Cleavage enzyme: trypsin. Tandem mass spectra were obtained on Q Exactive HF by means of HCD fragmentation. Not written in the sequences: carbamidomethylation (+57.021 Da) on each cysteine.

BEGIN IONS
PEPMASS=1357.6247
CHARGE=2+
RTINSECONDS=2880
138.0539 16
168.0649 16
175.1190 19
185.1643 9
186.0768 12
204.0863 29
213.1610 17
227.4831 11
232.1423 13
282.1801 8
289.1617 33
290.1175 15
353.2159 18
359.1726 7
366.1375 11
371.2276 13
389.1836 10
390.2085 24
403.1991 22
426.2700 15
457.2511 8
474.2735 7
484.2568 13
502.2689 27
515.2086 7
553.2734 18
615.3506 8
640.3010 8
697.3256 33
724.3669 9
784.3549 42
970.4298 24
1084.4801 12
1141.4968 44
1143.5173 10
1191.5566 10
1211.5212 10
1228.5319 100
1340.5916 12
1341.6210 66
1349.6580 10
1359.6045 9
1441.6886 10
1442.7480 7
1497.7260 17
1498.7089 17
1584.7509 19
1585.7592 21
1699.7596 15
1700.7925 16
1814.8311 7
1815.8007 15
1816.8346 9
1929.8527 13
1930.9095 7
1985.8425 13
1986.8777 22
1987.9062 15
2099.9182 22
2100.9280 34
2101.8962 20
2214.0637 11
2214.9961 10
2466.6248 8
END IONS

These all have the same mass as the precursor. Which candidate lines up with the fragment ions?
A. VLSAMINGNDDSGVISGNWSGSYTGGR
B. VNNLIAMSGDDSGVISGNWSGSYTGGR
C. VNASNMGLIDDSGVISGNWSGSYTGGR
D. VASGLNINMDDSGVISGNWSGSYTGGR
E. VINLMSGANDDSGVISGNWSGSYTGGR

Result: A, VLSAMINGNDDSGVISGNWSGSYTGGR. Matched b and y ion counts: 23 for A, 17 for B, 17 for C, 17 for D and 18 for E.

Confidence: almost certain, 99%
Peak identities:
* 175.1190 = y1+
* 232.1423 = y2+
* 289.1617 = y3+
* 390.2085 = y4+
* 553.2734 = y5+
* 640.3010 = y6+
* 697.3256 = y7+
* 784.3549 = y8+
* 970.4298 = y9+
* 1084.4801 = y10+
* 1141.4968 = y11+
* 1228.5319 = y12+
* 1341.6210 = y13+
* 1497.7260 = y15+
* 1584.7509 = y16+
* 1699.7596 = y17+
* 1985.8425 = y20+
* 2099.9182 = y21+
* 213.1610 = b2+
* 371.2276 = b4+
* 502.2689 = b5+
* 615.3506 = b6+
* 1930.9095 = b19+
* 1211.5212 = y12-NH3+
* 282.1801 = b3-H2O+
* 353.2159 = b4-H2O+
* 484.2568 = b5-H2O+
* 185.1643 = a2+
* 474.2735 = a5+
* 290.1175 = internal SAM
* 359.1726 = internal MIN
* 403.1991 = internal LSAM
* 1585.7592 = y16+ M+1
* 2100.9280 = y21+ M+1